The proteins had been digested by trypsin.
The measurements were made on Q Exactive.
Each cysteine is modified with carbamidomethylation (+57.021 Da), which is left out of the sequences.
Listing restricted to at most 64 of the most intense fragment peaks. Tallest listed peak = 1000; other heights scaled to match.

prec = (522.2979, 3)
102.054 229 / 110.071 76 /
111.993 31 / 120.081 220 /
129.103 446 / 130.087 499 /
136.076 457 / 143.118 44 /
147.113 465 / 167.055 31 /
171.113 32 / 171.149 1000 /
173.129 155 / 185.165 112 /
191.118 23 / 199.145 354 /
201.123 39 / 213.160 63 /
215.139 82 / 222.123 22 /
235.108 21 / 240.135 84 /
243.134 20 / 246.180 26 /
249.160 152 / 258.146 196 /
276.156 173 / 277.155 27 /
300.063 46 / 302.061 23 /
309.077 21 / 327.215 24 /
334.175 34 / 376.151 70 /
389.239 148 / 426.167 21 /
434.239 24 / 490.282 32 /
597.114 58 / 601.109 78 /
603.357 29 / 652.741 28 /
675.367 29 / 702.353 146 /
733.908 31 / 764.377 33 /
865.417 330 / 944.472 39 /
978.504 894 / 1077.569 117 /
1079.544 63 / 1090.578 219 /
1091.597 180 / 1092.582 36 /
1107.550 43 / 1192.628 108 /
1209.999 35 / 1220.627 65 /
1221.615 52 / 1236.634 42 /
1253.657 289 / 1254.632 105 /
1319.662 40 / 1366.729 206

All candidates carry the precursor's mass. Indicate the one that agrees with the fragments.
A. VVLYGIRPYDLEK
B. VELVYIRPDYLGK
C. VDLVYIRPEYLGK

A: VVLYGIRPYDLEK. Matching b and y ions: 9 for A, 1 for B and 1 for C.

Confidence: confident, 99%
Matched peaks: y1 at 147.11; y2 at 276.16; y3 at 389.24; y5^2+ at 334.18; y6 at 764.38; y9 at 1090.58; y10 at 1253.66; y11 at 1366.73; b2 at 199.15; y1-H2O at 129.10; y1-NH3 at 130.09; y2-H2O at 258.15; y10-NH3 at 1236.63; y11-NH3^2+ at 675.37; a2 at 171.15; internal GI-CO at 143.12; internal GI at 171.11; internal VL-CO at 185.17; internal VL at 213.16; internal LE-CO at 215.14; internal LE at 243.13; internal LY-CO at 249.16; internal LY at 277.16; internal GIR at 327.22; internal PYD at 376.15; Imm-E at 102.05; Imm-Y at 136.08